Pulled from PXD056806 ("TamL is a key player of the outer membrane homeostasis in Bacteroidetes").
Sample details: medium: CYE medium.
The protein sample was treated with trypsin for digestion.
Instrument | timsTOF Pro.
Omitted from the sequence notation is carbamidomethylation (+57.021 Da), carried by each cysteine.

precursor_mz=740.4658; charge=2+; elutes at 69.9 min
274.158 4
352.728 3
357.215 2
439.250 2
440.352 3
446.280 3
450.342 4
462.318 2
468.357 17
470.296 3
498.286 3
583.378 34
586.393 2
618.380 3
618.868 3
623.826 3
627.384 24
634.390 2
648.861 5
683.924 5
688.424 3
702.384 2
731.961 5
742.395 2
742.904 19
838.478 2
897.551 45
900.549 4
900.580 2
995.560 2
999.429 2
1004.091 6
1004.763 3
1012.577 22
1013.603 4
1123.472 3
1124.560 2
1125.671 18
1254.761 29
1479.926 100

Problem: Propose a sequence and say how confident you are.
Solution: LLKLDPIIQTGIR, almost certain

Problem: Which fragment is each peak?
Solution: 1479.926 prec, 897.551 y8, 583.378 b5, 627.384 y11^2, 1012.577 y9, 1125.671 y10, 468.357 b4, 683.924 y12^2, 731.961 prec-NH3^2, 450.342 b4-H2O, 618.868 y11-NH3^2, 618.380 y11-H2O^2, 446.280 y4, 498.286 y9-NH3^2, 470.296 LKLD internal, 995.560 y9-NH3, 357.215 KLD internal

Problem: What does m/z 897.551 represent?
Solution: Assignment for m/z 897.551: y8, i.e. the last 8 residues (PIIQTGIR), charge 1+.

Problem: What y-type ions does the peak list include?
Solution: y4, y8, y9, y10, y11 and y12.